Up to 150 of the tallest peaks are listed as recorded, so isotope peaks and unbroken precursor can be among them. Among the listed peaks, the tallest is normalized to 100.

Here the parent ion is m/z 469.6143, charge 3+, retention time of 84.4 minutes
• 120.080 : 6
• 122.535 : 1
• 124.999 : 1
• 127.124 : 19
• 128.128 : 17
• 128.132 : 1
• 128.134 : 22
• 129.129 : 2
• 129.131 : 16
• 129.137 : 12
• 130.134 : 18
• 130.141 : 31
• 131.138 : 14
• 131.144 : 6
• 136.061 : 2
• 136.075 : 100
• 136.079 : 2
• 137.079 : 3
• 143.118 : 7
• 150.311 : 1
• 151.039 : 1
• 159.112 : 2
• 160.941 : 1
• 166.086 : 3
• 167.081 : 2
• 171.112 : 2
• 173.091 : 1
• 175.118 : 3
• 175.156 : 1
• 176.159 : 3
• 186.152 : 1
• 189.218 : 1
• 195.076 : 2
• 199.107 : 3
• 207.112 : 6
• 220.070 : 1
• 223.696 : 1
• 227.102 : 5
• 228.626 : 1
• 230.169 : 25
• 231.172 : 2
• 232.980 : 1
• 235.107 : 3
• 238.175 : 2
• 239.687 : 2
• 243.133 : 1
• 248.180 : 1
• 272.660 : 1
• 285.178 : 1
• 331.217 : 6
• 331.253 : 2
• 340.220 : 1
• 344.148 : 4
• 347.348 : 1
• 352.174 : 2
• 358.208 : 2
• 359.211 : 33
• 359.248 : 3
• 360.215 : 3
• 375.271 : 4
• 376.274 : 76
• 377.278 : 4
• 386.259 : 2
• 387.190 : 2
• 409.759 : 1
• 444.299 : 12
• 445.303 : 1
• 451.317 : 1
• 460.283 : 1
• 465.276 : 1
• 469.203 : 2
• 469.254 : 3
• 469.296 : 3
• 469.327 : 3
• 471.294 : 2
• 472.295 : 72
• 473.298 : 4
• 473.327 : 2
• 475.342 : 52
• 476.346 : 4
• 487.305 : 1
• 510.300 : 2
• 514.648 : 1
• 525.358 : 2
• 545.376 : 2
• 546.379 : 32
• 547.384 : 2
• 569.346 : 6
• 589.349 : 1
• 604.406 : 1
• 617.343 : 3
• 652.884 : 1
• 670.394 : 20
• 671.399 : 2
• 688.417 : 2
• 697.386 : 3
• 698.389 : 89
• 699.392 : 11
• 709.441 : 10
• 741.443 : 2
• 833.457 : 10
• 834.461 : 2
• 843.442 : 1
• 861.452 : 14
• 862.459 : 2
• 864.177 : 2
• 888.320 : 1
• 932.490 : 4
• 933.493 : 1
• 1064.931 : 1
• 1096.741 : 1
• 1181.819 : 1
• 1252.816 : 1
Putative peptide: (tmt)-ELPEYAVK(tmt) 99%
Modifications: a TMT 6/10/11-plex tag on the N-terminus and a TMT 6/10/11-plex tag on K8 | Error: -0.8 ppm | Cleavages seen: 7 of 7 | Neutral mass: 1405.821 Da | Stretches of unproven order: none
What each peak is:
127.124  tag reporter
128.128  tag reporter
128.132  tag reporter
128.134  tag reporter
129.129  tag reporter
129.131  tag reporter
129.137  tag reporter
130.134  tag reporter
130.141  tag reporter
131.138  tag reporter
131.144  tag reporter
136.075  imm Y
137.079  imm Y isotope
143.118  int. AV-CO
171.112  int. AV
199.107  int. PE-CO
207.112  int. YA-CO
227.102  int. PE
230.169  tag ion
231.172  tag ion isotope
235.107  int. YA
238.175  y2++
331.217  a1
359.211  b1
359.248  y1-NH3
360.215  b1 isotope
376.274  y1
377.278  y1 isotope
444.299  a2
445.303  a2 isotope
472.295  b2
473.298  b2 isotope
475.342  y2
476.346  y2 isotope
546.379  y3
547.384  y3 isotope
569.346  b3
670.394  a4
671.399  a4 isotope
698.389  b4
699.392  b4 isotope
709.441  y4
833.457  a5
834.461  a5 isotope
843.442  b5-H2O
861.452  b5
862.459  b5 isotope
932.490  b6
933.493  b6 isotope

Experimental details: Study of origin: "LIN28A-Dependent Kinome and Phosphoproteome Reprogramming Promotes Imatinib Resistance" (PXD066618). Species sampled: Homo sapiens. Conditions of this sample: material: cells; medium: IMDM with GlutaMAX and 10% fetal bovine serum; extract: pSer/pThr phosphopeptides (Ti4+-IMAC). Proteins were digested with trypsin. The instrument in this experiment was Q Exactive Plus; ions were fragmented by HCD.